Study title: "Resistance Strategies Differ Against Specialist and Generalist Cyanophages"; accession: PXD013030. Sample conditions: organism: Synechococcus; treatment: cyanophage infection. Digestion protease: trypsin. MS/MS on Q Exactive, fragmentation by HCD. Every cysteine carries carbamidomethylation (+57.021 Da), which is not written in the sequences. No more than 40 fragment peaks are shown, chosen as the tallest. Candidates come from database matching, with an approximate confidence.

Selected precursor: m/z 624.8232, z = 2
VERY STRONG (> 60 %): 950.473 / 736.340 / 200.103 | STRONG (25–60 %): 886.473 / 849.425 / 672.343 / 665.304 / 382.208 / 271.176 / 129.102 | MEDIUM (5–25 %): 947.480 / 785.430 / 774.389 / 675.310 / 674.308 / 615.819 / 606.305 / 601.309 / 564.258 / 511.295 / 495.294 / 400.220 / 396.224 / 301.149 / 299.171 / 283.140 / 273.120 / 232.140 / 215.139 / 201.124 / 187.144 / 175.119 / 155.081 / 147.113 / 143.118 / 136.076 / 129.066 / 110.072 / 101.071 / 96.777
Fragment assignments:
175.119 → y1 +R
232.140 → y2 +G
564.258 → y5 +NM(+15.99)A
665.304 → y6 +T
736.340 → y7 +A
849.425 → y8 +I
950.473 → y9 +T
129.066 → b2 +AG
200.103 → b3 +A
299.171 → b4 +V
400.220 → b5 +T
601.309 → y6-CH4SO
672.343 → y7-CH4SO
785.430 → y8-CH4SO
886.473 → y9-CH4SO
382.208 → b5-H2O
495.294 → b6-H2O
101.071 → a2
271.176 → a4
615.819 → p-H2O^2
187.144 → int TI-CO
201.124 → int VT
215.139 → int TI
Putative peptide: AGAVTIATNM(+15.99)AGR
Confidence: 99%
Mods: oxidation on M10
Formula: C50H89N17O18S
Mass error: +2.1 ppm
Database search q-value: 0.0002
Neutral mass: 1247.632 Da
Residues the ladder does not order: A1-G2, N9-A11